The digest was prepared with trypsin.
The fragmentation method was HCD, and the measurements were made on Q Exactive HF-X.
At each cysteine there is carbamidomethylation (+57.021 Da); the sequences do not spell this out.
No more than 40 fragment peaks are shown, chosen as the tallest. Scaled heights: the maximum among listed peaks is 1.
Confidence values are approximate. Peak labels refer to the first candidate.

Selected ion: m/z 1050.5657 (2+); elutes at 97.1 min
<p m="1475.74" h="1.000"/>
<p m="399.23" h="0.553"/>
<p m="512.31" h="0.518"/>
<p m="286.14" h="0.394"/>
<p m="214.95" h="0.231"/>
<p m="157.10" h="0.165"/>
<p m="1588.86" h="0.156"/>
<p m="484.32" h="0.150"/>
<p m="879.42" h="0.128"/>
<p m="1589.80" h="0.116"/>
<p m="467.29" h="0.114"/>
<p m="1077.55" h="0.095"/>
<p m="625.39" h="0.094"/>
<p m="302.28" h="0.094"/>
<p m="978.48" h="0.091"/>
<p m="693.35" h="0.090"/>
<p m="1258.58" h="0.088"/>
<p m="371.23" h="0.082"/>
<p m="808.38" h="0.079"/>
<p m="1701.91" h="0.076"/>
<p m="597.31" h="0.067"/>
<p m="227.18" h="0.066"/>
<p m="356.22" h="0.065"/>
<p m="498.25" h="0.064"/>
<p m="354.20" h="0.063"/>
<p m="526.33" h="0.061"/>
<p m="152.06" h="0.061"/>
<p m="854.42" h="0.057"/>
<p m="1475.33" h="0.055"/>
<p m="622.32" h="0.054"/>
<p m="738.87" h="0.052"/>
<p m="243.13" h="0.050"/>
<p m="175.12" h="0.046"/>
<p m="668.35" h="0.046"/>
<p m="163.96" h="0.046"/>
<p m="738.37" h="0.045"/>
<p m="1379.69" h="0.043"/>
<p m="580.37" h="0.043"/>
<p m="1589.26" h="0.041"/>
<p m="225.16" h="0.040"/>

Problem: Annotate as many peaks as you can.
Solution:
mz,ion
622.32,y_6
693.35,y_7 +A
808.38,y_8 +D
879.42,y_9 +A
978.48,y_10 +V
1077.55,y_11 +V
1475.74,y_15
738.37,y_15++
1701.91,y_17 +IL
157.10,b_2 +GV
286.14,b_3 +E
399.23,b_4 +I
512.31,b_5 +I
625.39,b_6 +L
371.23,a_4
484.32,a_5
227.18,int II
243.13,int EI
356.22,int EII
498.25,int PSDVV
738.87,y_15++ 13C

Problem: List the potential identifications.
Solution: GVEIILPSDVVVADAFAADAK
Certainty: firm

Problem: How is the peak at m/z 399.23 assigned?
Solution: m/z 399.23 is identified as b_4, representing the first 4 residues (GVEI), charge 1+.

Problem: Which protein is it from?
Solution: Phosphoglycerate kinase (Esi_0151_0005, D8LFP9), residues 305 to 325.

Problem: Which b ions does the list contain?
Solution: b2, b3, b4, b5 and b6.